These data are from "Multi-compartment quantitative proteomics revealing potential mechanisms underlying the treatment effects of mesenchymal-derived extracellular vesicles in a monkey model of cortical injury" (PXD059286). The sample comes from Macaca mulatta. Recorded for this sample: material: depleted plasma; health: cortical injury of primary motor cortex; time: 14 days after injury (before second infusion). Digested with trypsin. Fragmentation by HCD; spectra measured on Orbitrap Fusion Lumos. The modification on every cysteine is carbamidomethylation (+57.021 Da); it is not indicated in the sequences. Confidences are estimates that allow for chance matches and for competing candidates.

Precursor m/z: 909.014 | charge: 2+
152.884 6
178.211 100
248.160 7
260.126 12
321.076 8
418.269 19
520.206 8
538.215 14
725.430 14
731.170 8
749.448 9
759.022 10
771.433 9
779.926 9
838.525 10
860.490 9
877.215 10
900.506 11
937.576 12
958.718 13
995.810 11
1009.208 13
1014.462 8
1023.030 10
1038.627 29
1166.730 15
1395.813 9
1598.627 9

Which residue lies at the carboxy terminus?
That is lysine (K).

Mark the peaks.
248.160 [y2 +TK], 418.269 [y4 +GI], 725.430 [y7 +GHL], 838.525 [y8 +L], 937.576 [y9 +V], 1038.627 [y10 +T], 1166.730 [y11 +K], 260.126 [b3 +TGT], 538.215 [b5 +YD], 520.206 [b5-18], 900.506 [prec-17(2+)]

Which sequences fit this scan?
{"TGTYDLKTVLGHLGITK": 0.99}

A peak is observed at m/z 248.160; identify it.
The ion y2 accounts for m/z 248.160: the last 2 residues (TK), charge 1+.

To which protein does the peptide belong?
Alpha-1-antitrypsin (SERPINA1, F6U0C8), residues 358 to 374; the same sequence is also encoded elsewhere (other genes: 1).